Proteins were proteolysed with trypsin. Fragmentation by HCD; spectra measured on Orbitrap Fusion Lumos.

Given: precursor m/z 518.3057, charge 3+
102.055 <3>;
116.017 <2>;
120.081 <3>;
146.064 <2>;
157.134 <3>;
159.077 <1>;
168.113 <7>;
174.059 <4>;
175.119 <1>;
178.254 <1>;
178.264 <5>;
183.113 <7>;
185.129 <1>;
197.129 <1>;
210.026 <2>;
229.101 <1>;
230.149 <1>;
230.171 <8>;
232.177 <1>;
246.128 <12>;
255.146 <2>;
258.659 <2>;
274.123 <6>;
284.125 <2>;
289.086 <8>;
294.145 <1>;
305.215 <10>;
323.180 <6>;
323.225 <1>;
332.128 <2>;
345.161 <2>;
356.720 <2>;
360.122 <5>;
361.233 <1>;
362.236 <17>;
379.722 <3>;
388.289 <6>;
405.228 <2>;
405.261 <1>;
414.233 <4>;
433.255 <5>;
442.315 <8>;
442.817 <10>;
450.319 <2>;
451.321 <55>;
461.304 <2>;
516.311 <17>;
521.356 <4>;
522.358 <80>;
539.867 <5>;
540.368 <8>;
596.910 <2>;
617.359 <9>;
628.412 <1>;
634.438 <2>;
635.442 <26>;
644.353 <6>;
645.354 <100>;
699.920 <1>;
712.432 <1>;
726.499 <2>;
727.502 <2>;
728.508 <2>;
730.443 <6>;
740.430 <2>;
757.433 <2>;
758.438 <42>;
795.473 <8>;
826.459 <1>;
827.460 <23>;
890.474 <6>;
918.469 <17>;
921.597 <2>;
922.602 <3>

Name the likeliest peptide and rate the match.
(tmtpro)-GPGELC(cam)LAK(tmtpro) (99%)

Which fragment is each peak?
451.321 -> y1+, 522.358 -> y2+, 635.442 -> y3+, 795.473 -> y4+, 362.236 -> b1+, 516.311 -> b3+, 645.354 -> b4+, 758.438 -> b5+, 918.469 -> b6+, 740.430 -> b5-H2O+, 617.359 -> a4+, 730.443 -> a5+, 890.474 -> a6+, 157.134 -> LA-CO internal, 185.129 -> LA internal, 246.128 -> LC(cam)-CO internal, 274.123 -> LC(cam) internal, 284.125 -> PGE internal, 345.161 -> C(cam)LA internal, 102.055 -> imm(E), 305.215 -> whole tag

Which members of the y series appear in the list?
y1, y2, y3 and y4.

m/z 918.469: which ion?
The peak at m/z 918.469 is b6+: the first 6 residues (GPGELC), charge 1+.